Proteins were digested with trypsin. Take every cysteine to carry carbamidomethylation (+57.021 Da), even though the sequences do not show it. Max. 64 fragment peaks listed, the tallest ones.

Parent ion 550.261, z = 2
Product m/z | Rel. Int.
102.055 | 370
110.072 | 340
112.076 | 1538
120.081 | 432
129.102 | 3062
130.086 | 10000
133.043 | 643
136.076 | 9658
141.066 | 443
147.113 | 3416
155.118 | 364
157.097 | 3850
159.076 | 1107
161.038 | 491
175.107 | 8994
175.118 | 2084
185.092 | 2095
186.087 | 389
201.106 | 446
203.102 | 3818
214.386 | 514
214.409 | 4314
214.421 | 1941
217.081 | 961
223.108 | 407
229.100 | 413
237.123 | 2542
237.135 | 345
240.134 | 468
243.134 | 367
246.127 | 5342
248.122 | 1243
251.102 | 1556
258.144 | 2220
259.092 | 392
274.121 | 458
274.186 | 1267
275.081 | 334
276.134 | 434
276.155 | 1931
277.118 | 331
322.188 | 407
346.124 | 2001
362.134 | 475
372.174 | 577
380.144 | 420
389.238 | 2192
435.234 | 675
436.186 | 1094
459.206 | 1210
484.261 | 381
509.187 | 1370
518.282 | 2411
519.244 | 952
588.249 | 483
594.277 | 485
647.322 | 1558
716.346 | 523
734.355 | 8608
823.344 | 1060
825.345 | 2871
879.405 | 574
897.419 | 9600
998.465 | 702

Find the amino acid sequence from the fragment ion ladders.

Neutral precursor mass: 1098.507 Da, from m/z 550.261 at charge 2+.

Starting from water plus a proton (19.018), the y series reads from the C-terminus:
y1 147.113: +128.095 = K
y2 276.155: +129.042 = E
y3 389.238: +113.083 = L/I
y4 518.282: +129.044 = E
y5 647.322: +129.040 = E
y6 734.355: +87.033 = S
y7 897.419: +163.064 = Y
y8 998.465: +101.046 = T
Remaining mass between the last y ion and MH+: 101.05 = T

Peptide matched to the spectrum: TTYSEELEK, computed mass 1098.508 Da. The steps do not tell L from I, so the letters chosen there are not shown by the ladders.

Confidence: near certain
Fragment ions: 102.055 E immonium, 129.102 y1-H2O, 130.086 y1-NH3, 136.076 Y immonium, 147.113 y1, 175.107 a2, 185.092 b2-H2O, 203.102 b2, 217.081 int(SE), 223.108 int(YS-CO), 243.134 int(EL), 251.102 int(YS), 258.144 y2-H2O, 259.092 int(EE), 276.155 y2, 346.124 int(SEE), 362.134 int(YSE-H2O), 372.174 int(EEL), 380.144 int(YSE), 389.238 y3, 459.206 int(SEEL), 509.187 int(YSEE), 518.282 y4, 647.322 y5, 716.346 y6-H2O, 734.355 y6, 879.405 y7-H2O, 897.419 y7, 998.465 y8